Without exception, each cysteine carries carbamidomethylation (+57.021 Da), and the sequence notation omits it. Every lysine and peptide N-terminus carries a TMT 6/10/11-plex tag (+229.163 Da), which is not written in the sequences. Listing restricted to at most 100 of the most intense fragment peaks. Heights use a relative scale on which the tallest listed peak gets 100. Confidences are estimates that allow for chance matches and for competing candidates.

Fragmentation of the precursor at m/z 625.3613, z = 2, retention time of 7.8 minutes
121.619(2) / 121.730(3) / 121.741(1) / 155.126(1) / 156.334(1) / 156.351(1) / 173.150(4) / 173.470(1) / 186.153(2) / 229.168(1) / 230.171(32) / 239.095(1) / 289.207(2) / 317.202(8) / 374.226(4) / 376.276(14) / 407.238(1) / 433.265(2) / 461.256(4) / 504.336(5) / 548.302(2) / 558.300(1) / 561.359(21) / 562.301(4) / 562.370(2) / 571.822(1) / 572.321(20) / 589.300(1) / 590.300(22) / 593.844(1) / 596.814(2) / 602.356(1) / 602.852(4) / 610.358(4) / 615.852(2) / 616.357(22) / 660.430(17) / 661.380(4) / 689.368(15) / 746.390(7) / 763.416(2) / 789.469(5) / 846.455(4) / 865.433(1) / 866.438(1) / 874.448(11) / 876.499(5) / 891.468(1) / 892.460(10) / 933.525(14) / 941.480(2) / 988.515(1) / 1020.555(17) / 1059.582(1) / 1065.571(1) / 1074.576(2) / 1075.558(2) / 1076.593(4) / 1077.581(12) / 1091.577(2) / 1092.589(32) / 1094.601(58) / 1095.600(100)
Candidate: SGSEVGQK
Estimated confidence: 99%
Modified residues: only the fixed ones; Chemical formula: C47[13C]8H94N12[15N]2O18; Explained intensity: 41%; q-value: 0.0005; Precursor neutral mass: 1248.708 Da
Annotation:
tag ion 230.171
a_1 289.207
b_1 317.202
b_2 374.226
y_1 376.276
a_3 433.265
b_3 461.256
y_2 504.336
y_3 561.359
a_4 562.301
b_4 590.300
precursor-H2O(2+) 616.357
y_4 660.430
b_5 689.368
b_6 746.390
y_5 789.469
a_7 846.455
b_7 874.448
y_6 876.499
y_7 933.525

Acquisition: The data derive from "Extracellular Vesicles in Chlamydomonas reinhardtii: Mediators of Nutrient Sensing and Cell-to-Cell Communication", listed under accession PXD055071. The analysed material came from Chlamydomonas reinhardtii. Sample conditions: material: extracellular vesicles from culture medium. enzyme=trypsin. Instrument: Orbitrap Fusion, HCD.